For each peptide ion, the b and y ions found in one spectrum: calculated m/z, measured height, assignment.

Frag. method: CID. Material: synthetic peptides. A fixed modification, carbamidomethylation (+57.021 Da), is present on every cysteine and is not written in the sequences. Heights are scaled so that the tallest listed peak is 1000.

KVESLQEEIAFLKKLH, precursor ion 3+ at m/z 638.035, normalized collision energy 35
228.171 [67] <b(2)>
263.179 [27] <y(4)++>
269.161 [40] <y(2)>
319.721 [27] <y(5)++>
357.213 [40] <b(3)>
393.255 [53] <y(6)++>
397.256 [93] <y(3)>
407.719 [40] <b(7)++>
428.774 [67] <y(7)++>
444.245 [40] <b(4)>
472.240 [53] <b(8)++>
485.316 [107] <y(8)++>
525.351 [160] <y(4)>
528.782 [80] <b(9)++>
549.837 [120] <y(9)++>
557.329 [120] <b(5)>
564.301 [67] <b(10)++>
614.358 [240] <y(10)++>
678.388 [120] <y(11)++>
685.388 [67] <b(6)>
694.377 [40] <b(12)++>
734.930 [80] <y(12)++>
758.424 [80] <b(13)++>
778.446 [373] <y(13)++>
785.503 [227] <y(6)>
814.430 [107] <b(7)>
822.472 [147] <b(14)++>
842.967 [507] <y(14)++>
856.540 [253] <y(7)>
879.014 [387] <b(15)++>
892.501 [1000] <y(15)++>
943.473 [147] <b(8)>
969.624 [40] <y(8)>
1056.557 [53] <b(9)>
1098.667 [27] <y(9)>
1127.594 [53] <b(10)>
1274.663 [27] <b(11)>
1387.747 [27] <b(12)>

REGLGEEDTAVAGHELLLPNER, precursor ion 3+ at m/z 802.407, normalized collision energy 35
418.204 [20] <y(3)>
456.257 [20] <b(4)>
494.223 [60] <b(9)++>
513.278 [20] <b(5)>
515.257 [790] <y(4)>
529.741 [30] <b(10)++>
560.809 [110] <y(9)++>
579.275 [30] <b(11)++>
589.320 [60] <y(10)++>
614.794 [30] <b(12)++>
624.838 [90] <y(11)++>
628.341 [520] <y(5)>
642.321 [60] <b(6)>
643.305 [30] <b(13)++>
674.373 [60] <y(12)++>
709.891 [20] <y(13)++>
711.834 [180] <b(14)++>
741.425 [520] <y(6)>
760.415 [270] <y(14)++>
771.363 [50] <b(7)>
776.355 [1000] <b(15)++>
817.928 [10] <y(15)++>
832.897 [800] <b(16)++>
854.509 [620] <y(7)>
882.450 [40] <y(16)++>
886.390 [250] <b(8)>
889.439 [910] <b(17)++>
945.981 [670] <b(18)++>
946.971 [150] <y(17)++>
975.482 [10] <y(18)++>
983.552 [500] <y(8)>
987.438 [60] <b(9)>
994.508 [10] <b(19)++>
1051.529 [40] <b(20)++>
1058.475 [200] <b(10)>
1060.535 [50] <y(20)++>
1116.051 [130] <b(21)++>
1120.611 [130] <y(9)>
1125.056 [20] <y(21)++>
1157.543 [210] <b(11)>
1177.632 [220] <y(10)>
1228.580 [210] <b(12)>
1248.670 [160] <y(11)>
1285.602 [350] <b(13)>
1347.738 [30] <y(12)>

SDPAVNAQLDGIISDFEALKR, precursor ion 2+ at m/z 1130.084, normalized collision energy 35
470.225 [20] <b(5)>
487.335 [20] <y(4)>
655.305 [20] <b(7)>
763.446 [100] <y(6)>
783.363 [20] <b(8)>
878.473 [30] <y(7)>
895.476 [40] <y(16)++>
896.447 [30] <b(9)>
945.010 [40] <y(17)++>
965.505 [90] <y(8)>
1011.474 [60] <b(10)>
1029.055 [1000] <y(19)++>
1068.496 [10] <b(11)>
1078.589 [110] <y(9)>
1086.568 [10] <y(20)++>
1181.580 [30] <b(12)>
1191.673 [10] <y(10)>
1248.695 [240] <y(11)>
1294.664 [40] <b(13)>
1363.722 [80] <y(12)>
1476.806 [60] <y(13)>
1496.723 [20] <b(15)>
1604.864 [30] <y(14)>
1675.901 [30] <y(15)>
1772.834 [20] <b(17)>
1789.944 [40] <y(16)>